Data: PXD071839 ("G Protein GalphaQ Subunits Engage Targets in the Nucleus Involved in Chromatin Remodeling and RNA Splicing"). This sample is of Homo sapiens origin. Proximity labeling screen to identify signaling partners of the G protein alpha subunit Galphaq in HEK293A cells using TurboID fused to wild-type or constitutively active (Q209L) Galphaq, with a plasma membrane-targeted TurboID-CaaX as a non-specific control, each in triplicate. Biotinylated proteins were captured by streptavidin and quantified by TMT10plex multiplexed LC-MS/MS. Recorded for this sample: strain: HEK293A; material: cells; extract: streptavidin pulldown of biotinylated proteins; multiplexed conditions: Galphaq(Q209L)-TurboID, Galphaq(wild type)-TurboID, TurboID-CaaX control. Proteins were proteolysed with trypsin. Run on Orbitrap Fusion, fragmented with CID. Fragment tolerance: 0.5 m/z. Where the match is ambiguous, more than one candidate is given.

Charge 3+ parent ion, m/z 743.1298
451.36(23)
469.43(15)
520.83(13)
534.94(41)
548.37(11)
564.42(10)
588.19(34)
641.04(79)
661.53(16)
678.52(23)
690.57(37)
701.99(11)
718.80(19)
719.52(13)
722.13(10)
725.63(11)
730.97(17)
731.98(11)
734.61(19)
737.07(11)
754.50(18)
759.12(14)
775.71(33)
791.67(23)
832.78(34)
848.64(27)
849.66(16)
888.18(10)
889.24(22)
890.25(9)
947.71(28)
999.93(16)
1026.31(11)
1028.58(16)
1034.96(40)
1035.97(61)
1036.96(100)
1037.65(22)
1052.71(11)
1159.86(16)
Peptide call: (tmtpro)-K(tmtpro)ISMPDVGLNLK(tmtpro)
Estimated confidence: very high, 99%
Could also be: none close
Calculated monoisotopic mass: 2226.3591 Da
Precursor error: +3.8 ppm
Intensity explained: 47%
Protein match: Neuroblast differentiation-associated protein AHNAK (AHNAK, Q09666)
Location: 1578-1589
Cleavage: one end was not made by the enzyme
Assigned peaks:
mz,ion
451.36,y1
564.42,y2
678.52,y3
791.67,y4
848.64,y5
947.71,y6
1159.86,y8
469.43,b3++
534.94,b4++
641.04,b6++
690.57,b7++
775.71,b9++
832.78,b10++
889.24,b11++
661.53,y3-NH3
849.66,y5 iso1